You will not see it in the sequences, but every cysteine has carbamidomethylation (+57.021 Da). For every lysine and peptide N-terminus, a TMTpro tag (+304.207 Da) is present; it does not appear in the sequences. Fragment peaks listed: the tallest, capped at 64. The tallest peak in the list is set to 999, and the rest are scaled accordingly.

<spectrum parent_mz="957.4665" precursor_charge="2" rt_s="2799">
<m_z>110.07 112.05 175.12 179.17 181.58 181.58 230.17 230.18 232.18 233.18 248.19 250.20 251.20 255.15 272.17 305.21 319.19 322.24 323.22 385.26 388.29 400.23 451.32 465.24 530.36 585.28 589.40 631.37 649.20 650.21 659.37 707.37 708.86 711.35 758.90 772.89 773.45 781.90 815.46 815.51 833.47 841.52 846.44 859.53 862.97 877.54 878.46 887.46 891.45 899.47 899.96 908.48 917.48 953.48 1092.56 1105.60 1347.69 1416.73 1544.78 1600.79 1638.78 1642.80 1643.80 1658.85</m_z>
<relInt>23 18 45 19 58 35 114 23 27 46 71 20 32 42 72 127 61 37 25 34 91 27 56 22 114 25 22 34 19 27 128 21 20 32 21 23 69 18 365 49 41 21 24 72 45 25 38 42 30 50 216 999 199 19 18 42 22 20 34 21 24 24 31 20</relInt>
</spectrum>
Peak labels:
m/z 175.12: y1
m/z 272.17: y2
m/z 400.23: y3
m/z 465.24: b1
m/z 707.37: b3
m/z 1105.60: b6
m/z 1347.69: b8
m/z 255.15: y2-NH3
m/z 711.35: y6-H3PO4
m/z 953.48: y8-H3PO4
m/z 846.44: b4-NH3
m/z 1416.73: b9-H3PO4
m/z 708.86: b9-H3PO4++
m/z 1544.78: b10-H3PO4
m/z 772.89: b10-H3PO4++
m/z 908.48: parent-H3PO4++
m/z 305.21: whole tag
What it could be:
1. CIERLEQNS[+79.9663]QPR, very strong, 99%
Mods: phosphorylation on S9 | Elemental formula: C69[13C]7H130N23[15N]2O28PS | Calculated mass: 1912.9151 Da | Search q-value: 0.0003 | Source protein: C-C motif chemokine 9 (Ccl9, P51670) | Location: 107-118 | Measured neutral mass: 1912.918 Da | Stretches of unproven order: I2-E3, R4-E6, Q7-N8

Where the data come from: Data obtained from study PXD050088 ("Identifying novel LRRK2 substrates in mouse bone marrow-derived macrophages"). The specimen is from Mus musculus. Sample details: material: bone marrow-derived macrophages. The protein sample was treated with trypsin for digestion. Instrument and fragmentation method: Orbitrap Eclipse, HCD.